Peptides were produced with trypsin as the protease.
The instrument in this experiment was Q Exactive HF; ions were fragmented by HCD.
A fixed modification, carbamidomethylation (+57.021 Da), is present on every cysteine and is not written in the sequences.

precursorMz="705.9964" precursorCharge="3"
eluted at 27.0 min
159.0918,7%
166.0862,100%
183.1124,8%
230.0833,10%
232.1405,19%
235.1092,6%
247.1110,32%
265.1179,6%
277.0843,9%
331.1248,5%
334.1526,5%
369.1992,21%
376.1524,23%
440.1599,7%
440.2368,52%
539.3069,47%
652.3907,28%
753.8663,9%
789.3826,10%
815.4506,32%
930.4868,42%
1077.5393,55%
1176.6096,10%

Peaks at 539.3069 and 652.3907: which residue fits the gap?
gap=113.0838; residue=leucine or isoleucine (L/I); residue mass=113.0841

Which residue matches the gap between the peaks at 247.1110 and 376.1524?
That is a gap of 129.0414, so it matches glutamate (E) (residue mass 129.0426).

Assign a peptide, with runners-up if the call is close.
VM[Oxidation]EYASGGEVFDYLVAHGR
Estimated probability: 99%

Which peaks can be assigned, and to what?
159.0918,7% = none
166.0862,100% = none
183.1124,8% = b2-CH4SO
230.0833,10% = none
232.1405,19% = y2
235.1092,6% = internal YA
247.1110,32% = b2
265.1179,6% = none
277.0843,9% = internal M[Oxidation]E
331.1248,5% = internal SGGE
334.1526,5% = none
369.1992,21% = y3
376.1524,23% = b3
440.1599,7% = none
440.2368,52% = y4
539.3069,47% = y5
652.3907,28% = y6
753.8663,9% = y14(2+)
789.3826,10% = y15(2+)
815.4506,32% = y7
930.4868,42% = y8
1077.5393,55% = y9
1176.6096,10% = y10

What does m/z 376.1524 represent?
m/z 376.1524: b3, the first 3 residues (VME), charge 1+.